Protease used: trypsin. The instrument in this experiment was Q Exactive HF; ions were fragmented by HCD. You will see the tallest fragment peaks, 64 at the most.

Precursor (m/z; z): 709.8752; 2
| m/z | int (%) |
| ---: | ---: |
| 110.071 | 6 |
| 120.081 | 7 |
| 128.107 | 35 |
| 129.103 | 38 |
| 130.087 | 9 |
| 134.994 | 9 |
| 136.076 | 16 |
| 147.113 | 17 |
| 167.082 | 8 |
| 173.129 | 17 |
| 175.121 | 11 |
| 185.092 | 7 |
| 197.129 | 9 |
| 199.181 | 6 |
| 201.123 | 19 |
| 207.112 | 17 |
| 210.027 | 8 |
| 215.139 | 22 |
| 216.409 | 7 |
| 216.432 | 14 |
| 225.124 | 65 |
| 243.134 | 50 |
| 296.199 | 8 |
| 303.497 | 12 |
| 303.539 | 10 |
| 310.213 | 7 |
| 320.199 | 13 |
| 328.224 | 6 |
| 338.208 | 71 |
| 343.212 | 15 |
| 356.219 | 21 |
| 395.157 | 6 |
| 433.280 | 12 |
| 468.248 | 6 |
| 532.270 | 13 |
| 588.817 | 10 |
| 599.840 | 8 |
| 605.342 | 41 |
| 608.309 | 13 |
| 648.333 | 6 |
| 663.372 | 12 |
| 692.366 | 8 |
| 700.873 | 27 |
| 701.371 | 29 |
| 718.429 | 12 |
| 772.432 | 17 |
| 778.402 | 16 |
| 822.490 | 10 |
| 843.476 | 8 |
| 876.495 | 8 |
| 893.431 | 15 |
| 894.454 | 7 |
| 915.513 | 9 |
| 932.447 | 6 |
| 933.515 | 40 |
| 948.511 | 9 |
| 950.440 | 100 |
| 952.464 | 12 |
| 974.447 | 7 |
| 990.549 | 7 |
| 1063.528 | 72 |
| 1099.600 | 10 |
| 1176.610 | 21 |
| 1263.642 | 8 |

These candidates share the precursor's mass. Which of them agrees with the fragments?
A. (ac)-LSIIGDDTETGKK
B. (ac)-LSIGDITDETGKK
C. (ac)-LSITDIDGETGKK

Candidate A: (ac)-LSIIGDDTETGKK.

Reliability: 85%
Peak identities: 128.107 -> a1, 129.103 -> y1-H2O, 130.087 -> y1-NH3, 147.113 -> y1, 173.129 -> int(SI-CO), 201.123 -> int(SI), 215.139 -> a2, 225.124 -> b2-H2O, 243.134 -> b2, 328.224 -> a3, 338.208 -> b3-H2O, 356.219 -> b3, 433.280 -> y4, 532.270 -> y10++, 588.817 -> y11++, 663.372 -> y6, 700.873 -> parent-H2O++, 701.371 -> parent-NH3++, 778.402 -> y7, 893.431 -> y8, 932.447 -> y9-H2O, 950.440 -> y9, 1063.528 -> y10, 1176.610 -> y11, 1263.642 -> y12